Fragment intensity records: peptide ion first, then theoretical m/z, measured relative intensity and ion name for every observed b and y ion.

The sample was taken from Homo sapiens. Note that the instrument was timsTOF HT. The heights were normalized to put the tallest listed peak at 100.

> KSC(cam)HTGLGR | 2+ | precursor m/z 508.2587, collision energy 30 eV
{345.224, 42} "y3"
{376.165, 41} "b3"
{402.246, 90} "y4"
{503.294, 100} "y5"
{513.224, 44} "b4"
{614.271, 18} "b5"
{640.353, 97} "y6"
{784.377, 42} "b7"
{800.383, 29} "y7"
{887.415, 64} "y8"

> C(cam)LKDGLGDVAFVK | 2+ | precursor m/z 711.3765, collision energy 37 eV
{274.122, 42} "b2"
{464.287, 27} "y4"
{563.355, 40} "y5"
{678.382, 92} "y6"
{687.349, 36} "b6"
{735.404, 63} "y7"
{859.398, 32} "b8"
{958.466, 36} "b9"
{1029.503, 36} "b10"
{1148.631, 100} "y11"
{1176.572, 51} "b11"

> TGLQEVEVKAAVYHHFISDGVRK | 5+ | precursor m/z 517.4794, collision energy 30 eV
{402.282, 57} "y3"
{459.304, 100} "y4"
{529.262, 96} "b5"
{529.791, 85} "y9 2+"
{574.331, 58} "y5"
{598.320, 41} "y10 2+"
{628.330, 39} "b6"
{661.363, 60} "y6"
{764.905, 61} "y13 2+"
{774.447, 98} "y7"
{800.423, 79} "y14 2+"
{864.471, 49} "y15 2+"
{914.005, 31} "y16 2+"
{921.515, 33} "y8"
{1058.574, 72} "y9"
{1195.633, 72} "y10"

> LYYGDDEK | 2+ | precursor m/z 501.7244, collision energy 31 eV
{277.155, 30} "b2"
{391.182, 17} "y3"
{506.209, 61} "y4"
{563.231, 77} "y5"
{726.294, 100} "y6"
{727.293, 27} "b6"
{889.357, 14} "y7"

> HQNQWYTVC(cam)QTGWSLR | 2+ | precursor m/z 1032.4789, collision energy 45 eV
{266.125, 71} "b2"
{375.235, 39} "y3"
{380.168, 99} "b3"
{508.226, 100} "b4"
{561.314, 62} "y4"
{618.336, 61} "y5"
{694.306, 56} "b5"
{719.383, 70} "y6"
{847.442, 55} "y7"
{857.369, 54} "b6"
{958.417, 58} "b7"
{1057.485, 52} "b8"
{1207.589, 44} "y10"

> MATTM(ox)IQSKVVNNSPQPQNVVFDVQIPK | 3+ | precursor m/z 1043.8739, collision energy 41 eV
{203.085, 22} "b2"
{244.166, 58} "y2"
{304.133, 18} "b3"
{357.250, 34} "y3"
{405.180, 31} "b4"
{485.308, 42} "y4"
{552.216, 30} "b5"
{554.280, 29} "b10 2+"
{584.377, 32} "y5"
{603.815, 31} "b11 2+"
{643.859, 36} "y11 2+"
{660.836, 43} "b12 2+"
{665.300, 36} "b6"
{692.385, 100} "y12 2+"
{699.404, 45} "y6"
{717.858, 11} "b13 2+"
{756.414, 19} "y13 2+"
{761.374, 26} "b14 2+"
{793.358, 15} "b7"
{804.941, 28} "y14 2+"
{809.900, 22} "b15 2+"
{846.472, 36} "y7"
{848.457, 37} "y15 2+"
{873.929, 22} "b16 2+"
{880.390, 16} "b8"
{905.478, 26} "y16 2+"
{922.456, 33} "b17 2+"
{945.540, 37} "y8"
{962.500, 35} "y17 2+"
{986.485, 28} "b18 2+"
{1008.485, 38} "b9"
{1012.034, 25} "y18 2+"
{1043.506, 19} "b19 2+"
{1044.609, 22} "y9"
{1061.568, 31} "y19 2+"
{1093.041, 67} "b20 2+"
{1107.554, 18} "b10"
{1125.616, 26} "y20 2+"
{1142.575, 34} "b21 2+"
{1158.652, 28} "y10"
{1169.132, 21} "y21 2+"
{1206.622, 24} "b11"
{1233.161, 40} "y22 2+"
{1273.623, 14} "b23 2+"
{1286.710, 34} "y11"
{1289.703, 22} "y23 2+"
{1320.665, 16} "b12"
{1323.157, 21} "b24 2+"
{1363.221, 15} "y24 2+"
{1383.763, 40} "y12"
{1387.186, 18} "b25 2+"
{1413.745, 18} "y25 2+"
{1434.708, 17} "b13"
{1443.728, 25} "b26 2+"
{1511.822, 13} "y13"
{1521.740, 20} "b14"

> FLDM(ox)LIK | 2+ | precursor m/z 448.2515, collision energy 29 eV
{260.197, 36} "y2"
{373.281, 27} "y3"
{376.187, 31} "b3"
{520.316, 20} "y4"
{523.222, 24} "b4"
{635.343, 100} "y5"
{636.306, 19} "b5"
{748.427, 29} "y6"

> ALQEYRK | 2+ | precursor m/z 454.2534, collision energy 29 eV
{303.214, 7} "y2"
{466.277, 23} "y3"
{595.320, 49} "y4"
{605.293, 5} "b5"
{723.378, 100} "y5"
{761.394, 7} "b6"
{836.462, 7} "y6"